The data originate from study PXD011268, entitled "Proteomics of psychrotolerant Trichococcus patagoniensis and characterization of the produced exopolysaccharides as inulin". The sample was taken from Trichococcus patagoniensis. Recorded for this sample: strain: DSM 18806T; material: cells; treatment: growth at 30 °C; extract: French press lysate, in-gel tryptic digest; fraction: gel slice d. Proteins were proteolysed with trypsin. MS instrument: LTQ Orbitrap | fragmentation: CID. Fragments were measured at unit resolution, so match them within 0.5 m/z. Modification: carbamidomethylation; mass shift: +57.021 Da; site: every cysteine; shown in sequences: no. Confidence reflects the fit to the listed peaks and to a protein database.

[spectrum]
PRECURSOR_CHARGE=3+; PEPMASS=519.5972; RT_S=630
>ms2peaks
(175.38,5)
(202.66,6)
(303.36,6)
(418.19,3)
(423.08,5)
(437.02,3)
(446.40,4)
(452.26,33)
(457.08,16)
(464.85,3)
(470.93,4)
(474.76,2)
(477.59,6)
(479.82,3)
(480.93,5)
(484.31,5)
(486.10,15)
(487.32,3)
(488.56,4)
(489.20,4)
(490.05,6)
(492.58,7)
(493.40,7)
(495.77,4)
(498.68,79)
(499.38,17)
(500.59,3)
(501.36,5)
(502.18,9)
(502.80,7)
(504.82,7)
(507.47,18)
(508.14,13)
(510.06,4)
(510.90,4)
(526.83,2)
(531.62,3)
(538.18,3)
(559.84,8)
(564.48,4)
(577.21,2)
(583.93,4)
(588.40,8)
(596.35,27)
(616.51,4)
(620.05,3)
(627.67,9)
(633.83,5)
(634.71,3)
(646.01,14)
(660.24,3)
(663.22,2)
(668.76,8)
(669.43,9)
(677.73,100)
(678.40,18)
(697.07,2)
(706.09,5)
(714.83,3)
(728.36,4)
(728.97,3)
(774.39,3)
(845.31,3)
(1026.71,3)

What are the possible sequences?
TTYM[Oxidation]AKANEIDRK
Confidence: 99%
Other possibilities: none close

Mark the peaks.
y11++ 677.73
y11+++ 452.26
y10++ 596.35
y12+++ 486.10
b11++ 627.67
y2 303.36
y12++ 728.36
y5 660.24
y6 774.39
y3 418.19
y7 845.31

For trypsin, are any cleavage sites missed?
2 left uncut: after K6 and R12.

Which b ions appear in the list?
b11.

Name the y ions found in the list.
y2, y3, y5, y6, y7, y10, y11 and y12.

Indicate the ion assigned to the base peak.
The annotation at m/z 677.73 is y11++, which stands for the last 11 residues (YMAKANEIDRK), charge 2+.